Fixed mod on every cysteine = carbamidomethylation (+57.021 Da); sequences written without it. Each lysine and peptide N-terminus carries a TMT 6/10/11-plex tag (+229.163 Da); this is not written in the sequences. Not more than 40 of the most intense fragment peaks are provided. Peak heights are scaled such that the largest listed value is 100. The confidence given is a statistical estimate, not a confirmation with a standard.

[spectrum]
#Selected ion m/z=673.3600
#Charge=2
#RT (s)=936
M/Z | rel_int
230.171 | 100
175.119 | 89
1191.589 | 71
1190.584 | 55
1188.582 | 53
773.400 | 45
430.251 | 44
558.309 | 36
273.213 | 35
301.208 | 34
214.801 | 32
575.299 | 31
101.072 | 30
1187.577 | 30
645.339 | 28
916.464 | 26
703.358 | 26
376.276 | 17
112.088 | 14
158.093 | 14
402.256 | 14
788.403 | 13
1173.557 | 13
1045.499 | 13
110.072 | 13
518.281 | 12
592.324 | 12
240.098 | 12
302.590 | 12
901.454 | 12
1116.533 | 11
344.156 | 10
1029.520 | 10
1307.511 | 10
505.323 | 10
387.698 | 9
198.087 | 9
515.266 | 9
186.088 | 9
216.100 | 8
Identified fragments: {"y1": 175.119, "y7": 788.403, "y8": 916.464, "y9": 1045.499, "b1": 301.208, "b2": 430.251, "b3": 558.309, "b4": 645.339, "b5": 773.400, "b6": 901.454, "b7": 1029.520, "y1-NH3": 158.093, "a1": 273.213, "a2": 402.256, "int QSQ": 344.156, "immonium Q": 101.072, "immonium R-NH3": 112.088, "cleaved tag": 230.171}
Best hit: AEQSQQQAAR
ID confidence: secure, 99%
Calculated monoisotopic mass: 1344.6949 Da
Share of listed intensity explained: 55%
Bonds covered: 8 of 9
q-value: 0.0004
Protein match: CAP-Gly domain-containing linker protein 1 (Clip1, Q922J3)

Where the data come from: The sample is from Mus musculus. The sample: material: skeletal muscle. The peptides result from digestion with trypsin. Recorded on Q Exactive HF.